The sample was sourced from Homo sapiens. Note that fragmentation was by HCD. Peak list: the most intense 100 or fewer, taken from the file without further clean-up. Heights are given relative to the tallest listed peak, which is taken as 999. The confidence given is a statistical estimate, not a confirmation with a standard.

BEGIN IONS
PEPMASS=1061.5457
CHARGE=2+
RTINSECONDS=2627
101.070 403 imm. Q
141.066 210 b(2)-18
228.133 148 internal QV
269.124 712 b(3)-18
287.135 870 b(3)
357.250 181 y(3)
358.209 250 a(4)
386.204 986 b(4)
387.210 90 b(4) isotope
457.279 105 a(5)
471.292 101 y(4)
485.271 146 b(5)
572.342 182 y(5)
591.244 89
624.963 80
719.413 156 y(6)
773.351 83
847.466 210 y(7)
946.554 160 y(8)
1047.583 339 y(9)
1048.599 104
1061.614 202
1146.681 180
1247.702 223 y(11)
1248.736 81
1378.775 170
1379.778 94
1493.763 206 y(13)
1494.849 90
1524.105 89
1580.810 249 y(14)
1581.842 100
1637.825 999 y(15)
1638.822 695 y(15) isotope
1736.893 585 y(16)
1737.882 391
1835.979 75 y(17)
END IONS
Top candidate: GTQVVGSDMTVTVQFTNPLK, 99%
Modifications: none
Theoretical neutral mass: 2121.0776 Da
Precursor mass error: -0.4 ppm
Matched intensity: 83%
Measured neutral mass: 2121.077 Da